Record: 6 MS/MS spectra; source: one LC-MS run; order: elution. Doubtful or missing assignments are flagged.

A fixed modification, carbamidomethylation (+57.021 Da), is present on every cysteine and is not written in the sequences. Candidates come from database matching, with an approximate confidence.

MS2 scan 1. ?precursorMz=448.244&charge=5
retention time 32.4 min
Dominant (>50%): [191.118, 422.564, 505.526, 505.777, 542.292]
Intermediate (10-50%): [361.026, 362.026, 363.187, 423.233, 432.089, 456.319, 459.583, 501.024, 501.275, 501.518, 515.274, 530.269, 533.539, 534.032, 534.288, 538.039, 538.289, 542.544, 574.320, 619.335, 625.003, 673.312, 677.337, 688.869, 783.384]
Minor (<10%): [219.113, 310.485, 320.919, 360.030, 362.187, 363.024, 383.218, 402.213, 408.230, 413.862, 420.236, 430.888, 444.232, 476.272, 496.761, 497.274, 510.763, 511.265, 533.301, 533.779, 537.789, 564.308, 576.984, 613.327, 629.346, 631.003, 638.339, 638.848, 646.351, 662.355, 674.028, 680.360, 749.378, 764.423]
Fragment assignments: 191.118 a2, 542.292 b14(3+), 688.869 y11(2+), 574.320 y9(2+), 515.274 b5-H2O, 363.187 y3, 459.583 y11(3+), 497.274 y12(3+), 383.218 y9(3+), 638.339 y10(2+), 219.113 b2, 629.346 y10-H2O(2+), 680.360 y11-NH3(2+), 613.327 y5, 476.272 y4
Best candidate: AFTRGSQLTQHQRIHISEK
Estimated confidence: 90%
Modified residues: none
Cleavages seen: 8 of 18
Protein: Zinc finger protein 420 (ZNF420, Q8TAQ5)

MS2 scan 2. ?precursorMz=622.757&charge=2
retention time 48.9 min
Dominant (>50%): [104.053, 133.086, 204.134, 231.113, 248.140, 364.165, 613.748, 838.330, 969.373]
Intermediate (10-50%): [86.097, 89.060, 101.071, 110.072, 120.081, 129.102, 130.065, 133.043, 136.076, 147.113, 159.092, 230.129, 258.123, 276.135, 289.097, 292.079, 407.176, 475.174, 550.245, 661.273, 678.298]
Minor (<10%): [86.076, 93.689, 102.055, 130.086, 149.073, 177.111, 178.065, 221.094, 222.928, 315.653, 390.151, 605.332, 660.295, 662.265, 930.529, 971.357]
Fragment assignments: 838.330 y6, 364.165 y3, 613.748 precursor-H2O(2+), 969.373 y7, 248.140 a2, 104.053 imm M, 204.134 y2, 550.245 y4, 129.102 y1-H2O, 678.298 y5, 661.273 y5-NH3, 133.043 imm C(cam), 258.123 b2-H2O, 147.113 y1, 289.097 int CQ, 101.071 a1, 276.135 b2, 120.081 imm F, 475.174 int CQW, 407.176 b3, 292.079 int MC, 159.092 imm W, 390.151 b3-NH3, 130.086 y1-NH3
Best candidate: QFMCQWCGK
Estimated confidence: 99%
Modified residues: only the fixed ones
Cleavages seen: 7 of 8

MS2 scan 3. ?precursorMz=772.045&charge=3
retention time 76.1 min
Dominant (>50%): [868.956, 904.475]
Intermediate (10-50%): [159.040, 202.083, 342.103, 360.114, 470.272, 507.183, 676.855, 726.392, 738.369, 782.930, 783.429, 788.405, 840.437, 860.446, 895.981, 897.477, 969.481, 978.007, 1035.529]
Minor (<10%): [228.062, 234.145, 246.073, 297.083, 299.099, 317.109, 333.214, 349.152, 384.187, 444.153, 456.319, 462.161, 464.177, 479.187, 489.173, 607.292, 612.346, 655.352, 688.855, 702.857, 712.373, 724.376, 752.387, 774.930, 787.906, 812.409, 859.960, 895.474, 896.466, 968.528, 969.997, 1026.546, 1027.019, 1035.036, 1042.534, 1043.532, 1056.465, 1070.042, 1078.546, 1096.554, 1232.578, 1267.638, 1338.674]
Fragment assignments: 904.475 y17(2+), 868.956 y16(2+), 840.437 y8, 978.007 y18(2+), 507.183 b4, 969.481 y9, 360.114 b3, 342.103 b3-H2O, 159.040 b1, 783.429 y14(2+) 13C, 782.930 y14(2+), 860.446 y16-NH3(2+), 202.083 int SN, 726.392 y13(2+), 1035.529 y19(2+) 13C, 676.855 y12(2+), 470.272 y4, 1078.546 y20(2+), 333.214 y3, 712.373 y6, 234.145 y2, 479.187 a4, 1232.578 b11, 489.173 b4-H2O, 1070.042 y20-NH3(2+), 1035.036 y19(2+), 246.073 b2, 228.062 b2-H2O, 895.474 y17-H2O(2+), 349.152 int SNF
Best candidate: (+43.01)-DSNFAGDLVRNLEGANQHVSK
Estimated confidence: 99%
Modified residues: carbamylation on the N-terminus
Cleavages seen: 15 of 20
Protein: ATP-dependent RNA helicase DDX42 (DDX42, Q86XP3)

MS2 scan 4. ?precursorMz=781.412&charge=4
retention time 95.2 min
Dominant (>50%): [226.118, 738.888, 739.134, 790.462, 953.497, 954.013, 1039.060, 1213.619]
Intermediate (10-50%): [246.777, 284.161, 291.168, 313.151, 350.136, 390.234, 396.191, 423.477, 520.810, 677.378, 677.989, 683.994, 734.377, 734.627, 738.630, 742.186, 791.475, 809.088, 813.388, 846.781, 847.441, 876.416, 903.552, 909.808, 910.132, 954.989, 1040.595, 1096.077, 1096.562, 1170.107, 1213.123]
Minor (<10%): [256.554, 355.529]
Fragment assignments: 790.462 y8, 953.497 y17(2+), 1213.619 y22(2+) 13C, 738.630 y27(4+), 677.378 y7, 903.552 y9, 390.234 y4, 1213.123 y22(2+), 1096.077 y20(2+), 520.810 y10(2+), 313.151 int PQS, 1040.595 y10, 809.088 y22(3+), 846.781 y23(3+), 350.136 int SFD, 291.168 y3
Best candidate: GLPQSTISFDGIYANMRMVHILTSVVGSK selected as M+1
Estimated confidence: 70%
Alternatives: GLPQSTISFDGIYAN(+0.98)MRMVHILTSVVGSK (20%)
Protein: Ataxin-2 (ATXN2, Q99700)

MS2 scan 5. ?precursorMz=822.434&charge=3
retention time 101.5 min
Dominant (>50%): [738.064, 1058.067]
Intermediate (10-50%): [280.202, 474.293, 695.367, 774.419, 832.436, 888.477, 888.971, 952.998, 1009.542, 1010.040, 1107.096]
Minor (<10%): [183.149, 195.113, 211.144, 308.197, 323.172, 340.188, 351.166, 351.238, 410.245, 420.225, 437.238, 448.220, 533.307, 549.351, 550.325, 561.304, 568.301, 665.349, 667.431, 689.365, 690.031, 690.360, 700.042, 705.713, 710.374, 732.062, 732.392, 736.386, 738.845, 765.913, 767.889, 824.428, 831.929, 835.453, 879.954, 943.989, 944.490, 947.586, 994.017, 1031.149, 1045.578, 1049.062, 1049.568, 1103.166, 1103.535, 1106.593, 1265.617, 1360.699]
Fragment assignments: 738.064 y18(3+), 1058.067 y17(2+), 952.998 y15(2+), 888.971 y14(2+) 13C, 474.293 y7(2+), 1010.040 y16(2+) 13C, 888.477 y14(2+), 774.419 y12(2+), 1009.542 y16(2+), 832.436 y13(2+) 13C, 437.238 int PPIE, 351.166 b4, 831.929 y13(2+), 944.490 y15-NH3(2+), 947.586 y7, 183.149 int PI-CO, 1049.568 y17-H2O(2+) 13C, 308.197 int PPI, 943.989 y15-H2O(2+), 1106.593 y18(2+), 323.172 a4, 665.349 int PPIELD, 689.365 y10(2+), 533.307 a6, 1049.062 y17-H2O(2+), 549.351 y4, 211.144 int PI, 550.325 int PPIEL, 340.188 int PIE, 765.913 y12-NH3(2+), 561.304 b6, 879.954 y14-NH3(2+), 420.225 a5, 568.301 int PIELD, 1360.699 y10-NH3, 1045.578 y8-NH3, 448.220 b5, 195.113 int PP
Best candidate: (-17.03)-QAAPPIELDAVWEDIRERFVK
Estimated confidence: 99%
Modified residues: cyclisation to pyroglutamate on the N-terminus
Cleavages seen: 10 of 20
Protein: Pre-mRNA-processing factor 40 homolog A (PRPF40A, O75400)

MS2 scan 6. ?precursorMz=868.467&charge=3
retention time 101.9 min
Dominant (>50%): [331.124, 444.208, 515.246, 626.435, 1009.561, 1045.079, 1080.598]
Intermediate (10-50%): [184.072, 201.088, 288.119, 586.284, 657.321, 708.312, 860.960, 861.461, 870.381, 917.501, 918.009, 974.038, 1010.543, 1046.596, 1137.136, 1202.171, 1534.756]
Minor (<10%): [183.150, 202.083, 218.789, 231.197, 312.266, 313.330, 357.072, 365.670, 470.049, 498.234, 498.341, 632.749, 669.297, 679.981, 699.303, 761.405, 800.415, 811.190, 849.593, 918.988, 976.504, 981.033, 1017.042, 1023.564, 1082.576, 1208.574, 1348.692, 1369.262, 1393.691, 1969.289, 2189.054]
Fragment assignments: 331.124 b3, 1080.598 y19(2+), 1045.079 y18(2+), 626.435 y5, 1009.561 y17(2+), 515.246 b5, 444.208 b4, 918.009 y15(2+) 13C, 586.284 b6, 974.038 y16(2+), 861.461 y14(2+) 13C, 917.501 y15(2+), 657.321 b7, 1137.136 y20(2+), 860.960 y14(2+), 184.072 b2-H2O, 201.088 int AE, 202.083 b2
Best candidate: (+43.01)-SAELAAALLSIYMERAEDLPLRK
Estimated confidence: 90%
Modified residues: carbamylation on the N-terminus
Cleavages seen: 9 of 22
Protein: Extended synaptotagmin-1 (ESYT1, Q9BSJ8)

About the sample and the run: organism=Homo sapiens. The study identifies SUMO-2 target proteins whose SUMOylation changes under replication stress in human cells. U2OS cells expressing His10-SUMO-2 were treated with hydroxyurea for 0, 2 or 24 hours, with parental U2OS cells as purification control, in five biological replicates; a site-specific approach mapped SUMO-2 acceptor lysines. Sample conditions: strain: U2OS; extract: His10-SUMO-2 conjugate purification (denaturing). The proteins underwent trypsin digestion. The fragments were produced by HCD.